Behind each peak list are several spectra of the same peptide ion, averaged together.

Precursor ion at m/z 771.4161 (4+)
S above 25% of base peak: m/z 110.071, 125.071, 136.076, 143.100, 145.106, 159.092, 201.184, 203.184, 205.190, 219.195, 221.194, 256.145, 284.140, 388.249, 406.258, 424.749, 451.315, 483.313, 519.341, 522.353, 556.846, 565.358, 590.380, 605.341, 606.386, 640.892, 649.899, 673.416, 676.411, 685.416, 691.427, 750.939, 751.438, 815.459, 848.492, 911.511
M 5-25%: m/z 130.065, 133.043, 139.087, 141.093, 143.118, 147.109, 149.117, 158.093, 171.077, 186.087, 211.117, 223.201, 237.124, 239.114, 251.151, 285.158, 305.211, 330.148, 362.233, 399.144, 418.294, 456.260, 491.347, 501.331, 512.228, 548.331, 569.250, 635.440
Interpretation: [iTRAQ8plex]-TLATYGINAVC[Carbamidomethyl]THLGC[Carbamidomethyl]VVPWNK[iTRAQ8plex]
Est. probability: 90%
Modified residues: an iTRAQ 8-plex tag on the N-terminus, carbamidomethylation on C11, carbamidomethylation on C16 and an iTRAQ 8-plex tag on K22; Chemical formula: C124[13C]14H220N36[15N]2O37S2; Monoisotopic mass: 3081.6353 Da; Explained intensity: 40%; Bond coverage: 9 of 21; Source protein: Cytochrome b6-f complex iron-sulfur subunit, chloroplastic (petC, Q9ZR03); Location: 147-168; Protein's organism: Arabidopsis thaliana; Stretches of unproven order: Y5-G6, I7-V18
Marked peaks: 451.32 y1 | 565.36 y2 | 751.44 y3 | 848.49 y4 | 424.75 y4++ | 406.26 b1 | 519.34 b2 | 590.38 b3 | 691.43 b4 | 911.51 b6 | 548.33 y2-NH3 | 501.33 b2-H2O | 673.42 b4-H2O | 491.35 a2 | 285.16 internal GIN | 399.14 internal C[Carbamidomethyl]TH | 512.23 internal C[Carbamidomethyl]THL | 110.07 Imm-H | 133.04 Imm-C(cam) | 136.08 Imm-Y | 159.09 Imm-W | 305.21 intact tag

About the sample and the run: Organism: Arabidopsis thaliana. Precursor fragmentation: HCD.